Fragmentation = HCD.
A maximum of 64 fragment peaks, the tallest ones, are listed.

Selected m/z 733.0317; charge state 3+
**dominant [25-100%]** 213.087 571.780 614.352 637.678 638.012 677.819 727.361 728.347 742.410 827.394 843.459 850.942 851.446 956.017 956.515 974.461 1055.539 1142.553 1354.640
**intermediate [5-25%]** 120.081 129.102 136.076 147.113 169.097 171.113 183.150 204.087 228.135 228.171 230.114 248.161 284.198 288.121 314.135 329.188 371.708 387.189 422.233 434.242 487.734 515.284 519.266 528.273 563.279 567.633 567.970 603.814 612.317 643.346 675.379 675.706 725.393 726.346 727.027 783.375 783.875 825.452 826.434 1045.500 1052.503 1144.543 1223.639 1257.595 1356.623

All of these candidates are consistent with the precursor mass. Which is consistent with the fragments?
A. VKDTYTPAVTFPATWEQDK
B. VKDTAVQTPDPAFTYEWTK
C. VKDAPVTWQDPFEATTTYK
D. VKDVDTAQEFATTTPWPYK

Pick B, VKDTAVQTPDPAFTYEWTK. In terms of matched b and y ions, the counts are 6 for A, 24 for B, 2 for C and 2 for D.

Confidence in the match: 99%
Annotated peaks:
y(1)	147.113
y(2)	248.161
y(3)	434.242
y(4)	563.279
y(5)	726.346
y(6)	827.394
y(7)	974.461
y(7)²⁺	487.734
y(8)	1045.500
y(9)	1142.553
y(9)²⁺	571.780
y(11)	1354.640
y(11)²⁺	677.819
y(12)²⁺	728.347
b(2)	228.171
b(5)	515.284
b(6)	614.352
b(7)	742.410
b(7)²⁺	371.708
b(8)	843.459
b(8)²⁺	422.233
b(10)	1055.539
b(10)²⁺	528.273
b(12)²⁺	612.317
y(1)-H2O	129.102
y(13)-H2O²⁺	783.375
b(8)-H2O	825.452
b(8)-NH3	826.434
b(10)-H2O²⁺	519.266
parent-H2O³⁺	727.027
parent-NH3³⁺	727.361
internal-PA	169.097
internal-AV	171.113
internal-PD	213.087
internal-VQ	228.135
internal-QT	230.114
internal-DTA	288.121
internal-TPD	314.135
internal-DTAV	387.189
imm F	120.081
imm Y	136.076
y(13)-H2O²⁺ iso1	783.875